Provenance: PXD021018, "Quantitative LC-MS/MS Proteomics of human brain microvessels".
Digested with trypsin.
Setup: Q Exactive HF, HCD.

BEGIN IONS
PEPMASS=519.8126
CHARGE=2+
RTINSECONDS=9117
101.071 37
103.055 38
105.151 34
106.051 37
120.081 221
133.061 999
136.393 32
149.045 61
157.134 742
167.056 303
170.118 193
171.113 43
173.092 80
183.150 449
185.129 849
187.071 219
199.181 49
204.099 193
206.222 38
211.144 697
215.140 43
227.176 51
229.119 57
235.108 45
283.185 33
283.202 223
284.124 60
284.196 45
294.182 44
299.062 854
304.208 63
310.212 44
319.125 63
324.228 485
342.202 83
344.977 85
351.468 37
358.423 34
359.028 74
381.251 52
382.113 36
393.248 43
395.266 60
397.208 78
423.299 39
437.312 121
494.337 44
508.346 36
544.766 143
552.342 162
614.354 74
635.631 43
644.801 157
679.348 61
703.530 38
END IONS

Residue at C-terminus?
That is asparagine (N).

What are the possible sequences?
AIVPILLDAN (0.99)

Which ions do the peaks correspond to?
{"133.061": "y1", "157.134": "a2", "185.129": "b2", "187.071": "y2-NH3", "204.099": "y2", "284.196": "b3", "310.212": "internal-IVP", "319.125": "y3", "324.228": "internal-PIL", "342.202": "internal-LLD", "381.251": "b4", "423.299": "internal-IVPI", "437.312": "internal-PILL", "494.337": "b5", "552.342": "internal-PILLD"}

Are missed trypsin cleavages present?
Missed sites: 0.